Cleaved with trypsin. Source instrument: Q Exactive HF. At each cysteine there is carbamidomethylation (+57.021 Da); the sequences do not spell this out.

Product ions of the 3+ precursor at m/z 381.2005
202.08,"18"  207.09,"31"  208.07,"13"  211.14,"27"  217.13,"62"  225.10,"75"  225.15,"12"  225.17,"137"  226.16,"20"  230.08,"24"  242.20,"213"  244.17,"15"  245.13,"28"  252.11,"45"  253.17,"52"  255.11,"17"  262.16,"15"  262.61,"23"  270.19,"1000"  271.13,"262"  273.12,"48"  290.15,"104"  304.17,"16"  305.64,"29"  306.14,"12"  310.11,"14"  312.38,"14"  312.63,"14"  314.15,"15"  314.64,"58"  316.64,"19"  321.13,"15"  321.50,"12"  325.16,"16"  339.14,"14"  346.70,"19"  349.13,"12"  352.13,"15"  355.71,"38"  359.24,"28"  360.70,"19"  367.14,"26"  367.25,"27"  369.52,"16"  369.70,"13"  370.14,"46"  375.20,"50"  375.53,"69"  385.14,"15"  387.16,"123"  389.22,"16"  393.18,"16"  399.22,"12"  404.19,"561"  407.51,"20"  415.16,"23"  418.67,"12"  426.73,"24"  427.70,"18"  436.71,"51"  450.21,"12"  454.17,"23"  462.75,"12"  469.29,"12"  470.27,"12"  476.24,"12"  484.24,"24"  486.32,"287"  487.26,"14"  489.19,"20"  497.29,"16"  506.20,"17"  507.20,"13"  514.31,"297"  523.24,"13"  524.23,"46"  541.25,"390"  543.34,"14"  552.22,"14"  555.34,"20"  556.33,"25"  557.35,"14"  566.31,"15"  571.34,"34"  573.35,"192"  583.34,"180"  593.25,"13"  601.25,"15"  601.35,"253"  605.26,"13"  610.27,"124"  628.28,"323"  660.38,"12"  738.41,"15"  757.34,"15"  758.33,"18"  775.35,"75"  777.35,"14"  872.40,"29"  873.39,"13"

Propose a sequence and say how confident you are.
RIPFSHNDR
ID confidence: firm, 99%

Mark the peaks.
290.15 → y2+
404.19 → y3+
541.25 → y4+
271.13 → y4++
628.28 → y5+
314.64 → y5++
775.35 → y6+
872.40 → y7+
436.71 → y7++
270.19 → b2+
367.25 → b3+
514.31 → b4+
601.35 → b5+
738.41 → b6+
369.70 → b6++
426.73 → b7++
484.24 → b8++
273.12 → y2-NH3+
387.16 → y3-NH3+
523.24 → y4-H2O+
524.23 → y4-NH3+
262.61 → y4-NH3++
610.27 → y5-H2O+
305.64 → y5-H2O++
757.34 → y6-H2O+
427.70 → y7-H2O++
253.17 → b2-NH3+
497.29 → b4-NH3+
583.34 → b5-H2O+
360.70 → b6-H2O++
242.20 → a2+
486.32 → a4+
573.35 → a5+
375.20 → prec-H2O+++
375.53 → prec-NH3+++
202.08 → int. ND-CO
207.09 → int. SH-H2O
211.14 → int. IP
217.13 → int. PF-CO
225.10 → int. SH
230.08 → int. ND
245.13 → int. PF
252.11 → int. HN
321.13 → int. SHN-H2O
339.14 → int. SHN
367.14 → int. HND
454.17 → int. SHND